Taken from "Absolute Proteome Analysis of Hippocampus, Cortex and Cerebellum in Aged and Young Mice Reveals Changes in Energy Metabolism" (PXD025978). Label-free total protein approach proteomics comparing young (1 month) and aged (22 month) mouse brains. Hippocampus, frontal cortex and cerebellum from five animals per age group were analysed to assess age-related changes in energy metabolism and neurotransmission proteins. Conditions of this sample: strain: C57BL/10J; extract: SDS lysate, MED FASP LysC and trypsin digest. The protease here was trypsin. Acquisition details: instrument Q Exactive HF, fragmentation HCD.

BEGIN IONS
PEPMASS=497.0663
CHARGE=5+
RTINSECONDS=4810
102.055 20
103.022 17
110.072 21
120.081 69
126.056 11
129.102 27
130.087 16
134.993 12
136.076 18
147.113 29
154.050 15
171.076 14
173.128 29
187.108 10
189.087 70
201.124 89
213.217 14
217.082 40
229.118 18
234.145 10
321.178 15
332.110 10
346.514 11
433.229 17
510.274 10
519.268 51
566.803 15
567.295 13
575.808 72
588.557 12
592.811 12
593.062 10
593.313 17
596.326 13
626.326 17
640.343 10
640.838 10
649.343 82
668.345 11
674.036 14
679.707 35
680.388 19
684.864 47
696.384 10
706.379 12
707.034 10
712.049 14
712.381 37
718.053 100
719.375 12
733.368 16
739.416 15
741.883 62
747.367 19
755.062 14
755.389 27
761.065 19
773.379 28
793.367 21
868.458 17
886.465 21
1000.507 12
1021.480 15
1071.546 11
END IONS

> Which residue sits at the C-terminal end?
The residue is lysine (K).

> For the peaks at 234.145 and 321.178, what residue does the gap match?
The spacing comes out at 87.033. That corresponds to serine (S), residue mass 87.032.

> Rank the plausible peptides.
ISEDLRATLNAFLHRTGQHSSK
Confidence: secure

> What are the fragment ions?
y1 (147.113); y2 (234.145); y3 (321.178); y9 2+ (519.268); y9 3+ (346.514); y10 2+ (575.808); y11 2+ (649.343); y11 3+ (433.229); y12 2+ (684.864); y13 2+ (741.883); y18 3+ (679.707); y19 3+ (718.053); y20 3+ (761.065); b2 (201.124); b8 (886.465); b11 2+ (592.811); y1-H2O (129.102); y1-NH3 (130.087); y10-H2O 2+ (566.803); y10-NH3 2+ (567.295); y11-H2O 2+ (640.343); y13-NH3 2+ (733.368); b8-H2O (868.458); a2 (173.128); internal SE-CO (189.087); internal SE (217.082); internal DL (229.118); internal SED (332.110); imm E (102.055); imm H (110.072); imm F (120.081); b11 2+ isotope (593.313)